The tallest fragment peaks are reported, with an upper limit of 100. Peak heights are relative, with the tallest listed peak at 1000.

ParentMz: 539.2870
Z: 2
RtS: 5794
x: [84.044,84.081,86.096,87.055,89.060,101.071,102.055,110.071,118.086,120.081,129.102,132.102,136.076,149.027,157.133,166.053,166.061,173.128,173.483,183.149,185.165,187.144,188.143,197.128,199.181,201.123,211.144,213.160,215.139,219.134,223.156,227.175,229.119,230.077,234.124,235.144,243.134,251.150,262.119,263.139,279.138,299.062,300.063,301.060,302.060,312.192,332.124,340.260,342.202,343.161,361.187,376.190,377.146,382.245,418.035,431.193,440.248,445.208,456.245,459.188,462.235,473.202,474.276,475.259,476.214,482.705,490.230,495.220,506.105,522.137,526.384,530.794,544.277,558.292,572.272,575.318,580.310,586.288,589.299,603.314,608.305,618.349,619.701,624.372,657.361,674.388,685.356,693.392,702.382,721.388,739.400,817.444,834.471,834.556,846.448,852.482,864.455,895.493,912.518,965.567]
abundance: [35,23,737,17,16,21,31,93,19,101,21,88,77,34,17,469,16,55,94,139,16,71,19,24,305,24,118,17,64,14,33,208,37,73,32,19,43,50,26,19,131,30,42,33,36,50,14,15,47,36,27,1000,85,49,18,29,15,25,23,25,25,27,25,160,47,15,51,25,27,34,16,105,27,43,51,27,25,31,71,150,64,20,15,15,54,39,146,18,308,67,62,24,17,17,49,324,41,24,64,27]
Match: LLDNFVPLM(+15.99)
Certainty: firm, 99%
Modifications: oxidation on M9 | Formula: C50H80N10O14S | Cleavages seen: 7 of 8 | Organism: Homo sapiens | Precursor neutral mass: 1076.559 Da | Order not shown by the fragments: none
Peak annotations:
L/I immonium	86.096
N immonium	87.055
y1-64	102.055
F immonium	120.081
y1	166.053
int(PL-28)	183.149
int(VP)	197.128
a2	199.181
int(LD-28)	201.123
int(PL)	211.144
y2-64	215.139
b2	227.175
int(LD)	229.119
int(DN)	230.077
int(NF-28)	234.124
int(NF)	262.119
y2	279.138
y3-64	312.192
b3	342.202
int(LDN)	343.161
int(NFV)	361.187
y3	376.190
int(DNF)	377.146
b4	456.245
y4	475.259
int(DNFV)	476.214
int(LDNF)	490.230
a5	575.318
b5-17	586.288
b5	603.314
a6	674.388
b6-17	685.356
b6	702.382
b8-17	895.493
b8	912.518
Probably co-isolated: LIIDEIHLL (2+), giving y1 132.102, b3 340.260, y3 382.245, y5 624.372, y6 739.400, b7 834.471, y7 852.482, y8 965.567

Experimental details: The sample derives from Homo sapiens. The peptides were measured without protease digestion. Which instrument and fragmentation? Orbitrap Fusion and HCD.